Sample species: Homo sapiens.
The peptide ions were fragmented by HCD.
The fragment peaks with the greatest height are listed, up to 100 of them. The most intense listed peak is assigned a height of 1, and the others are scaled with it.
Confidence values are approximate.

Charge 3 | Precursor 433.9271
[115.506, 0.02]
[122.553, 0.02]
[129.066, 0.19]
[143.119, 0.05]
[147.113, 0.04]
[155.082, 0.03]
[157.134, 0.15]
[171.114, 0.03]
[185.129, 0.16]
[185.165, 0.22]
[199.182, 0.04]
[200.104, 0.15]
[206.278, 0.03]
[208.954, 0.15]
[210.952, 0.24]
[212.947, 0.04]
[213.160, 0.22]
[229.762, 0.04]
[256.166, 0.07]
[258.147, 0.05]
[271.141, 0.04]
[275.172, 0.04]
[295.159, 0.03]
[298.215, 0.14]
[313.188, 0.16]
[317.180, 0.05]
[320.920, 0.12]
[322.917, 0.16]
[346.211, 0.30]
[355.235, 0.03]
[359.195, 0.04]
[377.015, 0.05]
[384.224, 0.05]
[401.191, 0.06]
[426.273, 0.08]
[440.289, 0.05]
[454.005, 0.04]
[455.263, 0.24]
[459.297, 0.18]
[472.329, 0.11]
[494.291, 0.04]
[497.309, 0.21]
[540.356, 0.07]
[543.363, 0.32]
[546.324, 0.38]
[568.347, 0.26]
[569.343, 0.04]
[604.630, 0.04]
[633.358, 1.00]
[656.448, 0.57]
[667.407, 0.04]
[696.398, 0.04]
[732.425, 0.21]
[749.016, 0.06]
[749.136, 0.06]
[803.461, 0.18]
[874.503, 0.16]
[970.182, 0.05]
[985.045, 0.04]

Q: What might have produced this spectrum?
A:
#1 GAAILAAVSSIAQK (prob. 99%)

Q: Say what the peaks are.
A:
b2	129.066
int AV-CO	143.119
y1	147.113
int AI-CO	157.134
int AV	171.114
int AI	185.129
b3	200.104
int AAI	256.166
y2-NH3	258.147
y2	275.172
int AIL	298.215
b4	313.188
y6++	317.180
y3	346.211
int LAAV	355.235
int SSIA	359.195
b5	426.273
y4	459.297
y10++	494.291
b6	497.309
a7	540.356
y5	546.324
b7	568.347
y6	633.358
b8	667.407
y7	732.425
y8	803.461
y9	874.503

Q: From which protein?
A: NADH-ubiquinone oxidoreductase 75 kDa subunit, mitochondrial (NDUFS1, P28331), residues 486 to 499.

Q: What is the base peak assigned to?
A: m/z 633.358: y6, the last 6 residues (SSIAQK), charge 1+.

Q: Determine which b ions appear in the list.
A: b2, b3, b4, b5, b6, b7 and b8.

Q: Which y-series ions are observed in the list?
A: y1, y2, y3, y4, y5, y6, y7, y8, y9 and y10.